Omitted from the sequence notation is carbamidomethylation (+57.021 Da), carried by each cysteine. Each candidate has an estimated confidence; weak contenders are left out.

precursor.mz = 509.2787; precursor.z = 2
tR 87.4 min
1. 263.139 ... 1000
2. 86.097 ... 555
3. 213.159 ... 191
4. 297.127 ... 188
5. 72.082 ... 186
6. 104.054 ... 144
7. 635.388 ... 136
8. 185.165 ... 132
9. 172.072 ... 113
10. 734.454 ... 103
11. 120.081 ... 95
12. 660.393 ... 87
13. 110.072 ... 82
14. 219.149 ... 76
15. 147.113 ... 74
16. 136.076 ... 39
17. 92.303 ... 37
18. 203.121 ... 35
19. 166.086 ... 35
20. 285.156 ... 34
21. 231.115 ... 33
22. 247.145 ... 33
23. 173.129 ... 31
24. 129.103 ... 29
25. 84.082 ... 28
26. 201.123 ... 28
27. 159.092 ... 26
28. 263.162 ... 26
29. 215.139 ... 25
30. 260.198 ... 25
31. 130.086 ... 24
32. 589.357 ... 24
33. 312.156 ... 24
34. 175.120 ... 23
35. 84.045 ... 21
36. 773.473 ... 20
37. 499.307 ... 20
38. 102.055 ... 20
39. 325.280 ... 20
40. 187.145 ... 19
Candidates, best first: {"EDLADTLLK": 0.70}
Ions assigned:
1. 263.139 ... 1000 = unknown
2. 86.097 ... 555 = imm L/I
3. 213.159 ... 191 = unknown
4. 297.127 ... 188 = unknown
5. 72.082 ... 186 = unknown
6. 104.054 ... 144 = unknown
7. 635.388 ... 136 = unknown
8. 185.165 ... 132 = unknown
9. 172.072 ... 113 = unknown
10. 734.454 ... 103 = unknown
11. 120.081 ... 95 = unknown
12. 660.393 ... 87 = y6
13. 110.072 ... 82 = unknown
14. 219.149 ... 76 = unknown
15. 147.113 ... 74 = y1
16. 136.076 ... 39 = unknown
17. 92.303 ... 37 = unknown
18. 203.121 ... 35 = unknown
19. 166.086 ... 35 = unknown
20. 285.156 ... 34 = unknown
21. 231.115 ... 33 = unknown
22. 247.145 ... 33 = unknown
23. 173.129 ... 31 = unknown
24. 129.103 ... 29 = y1-H2O
25. 84.082 ... 28 = imm K-NH3
26. 201.123 ... 28 = unknown
27. 159.092 ... 26 = unknown
28. 263.162 ... 26 = unknown
29. 215.139 ... 25 = unknown
30. 260.198 ... 25 = y2
31. 130.086 ... 24 = y1-NH3
32. 589.357 ... 24 = y5
33. 312.156 ... 24 = unknown
34. 175.120 ... 23 = unknown
35. 84.045 ... 21 = imm E-H2O
36. 773.473 ... 20 = y7
37. 499.307 ... 20 = unknown
38. 102.055 ... 20 = a1
39. 325.280 ... 20 = unknown
40. 187.145 ... 19 = unknown

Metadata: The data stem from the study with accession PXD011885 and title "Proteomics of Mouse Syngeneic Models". The sample analysed here came from Mus musculus. The sample: strain: EMT6; tumor type: breast cancer; extract: membrane-enriched fraction. Proteins were proteolysed with trypsin. Fragmentation by HCD; spectra measured on Q Exactive.